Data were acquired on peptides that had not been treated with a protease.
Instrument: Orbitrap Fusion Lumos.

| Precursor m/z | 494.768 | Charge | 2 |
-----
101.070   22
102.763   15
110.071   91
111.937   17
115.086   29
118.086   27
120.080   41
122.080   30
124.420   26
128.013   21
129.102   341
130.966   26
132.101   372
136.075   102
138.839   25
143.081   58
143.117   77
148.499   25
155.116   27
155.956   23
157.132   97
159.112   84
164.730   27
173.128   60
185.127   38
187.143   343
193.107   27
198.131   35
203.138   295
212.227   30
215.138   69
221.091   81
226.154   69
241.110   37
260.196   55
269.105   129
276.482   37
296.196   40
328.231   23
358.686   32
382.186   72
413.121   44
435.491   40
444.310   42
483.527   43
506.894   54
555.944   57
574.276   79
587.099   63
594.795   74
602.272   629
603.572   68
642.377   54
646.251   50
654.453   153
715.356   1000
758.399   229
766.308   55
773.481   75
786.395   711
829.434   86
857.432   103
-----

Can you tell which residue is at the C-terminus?
Leucine or isoleucine, symbol L/I.

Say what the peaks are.
132.101 is y1, 203.138 is y2, 269.105 is b2, 382.186 is b3, 602.272 is b5, 715.356 is b6, 786.395 is b7, 857.432 is b8, 185.127 is y2-H2O, 241.110 is a2, 574.276 is a5, 758.399 is a7, 829.434 is a8, 115.086 is int AA-CO, 143.081 is int AA, 221.091 is int GY, 110.071 is imm(H), 136.075 is imm(Y)

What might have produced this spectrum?
1) HMLGYLAAL [99%]

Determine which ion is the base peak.
The peak at m/z 715.356 is b6: the first 6 residues (HMLGYL), charge 1+.

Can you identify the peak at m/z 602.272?
Peak m/z 602.272 -> b5: the first 5 residues (HMLGY), charge 1+.

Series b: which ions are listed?
b2, b3, b5, b6, b7 and b8.

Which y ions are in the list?
y1 and y2.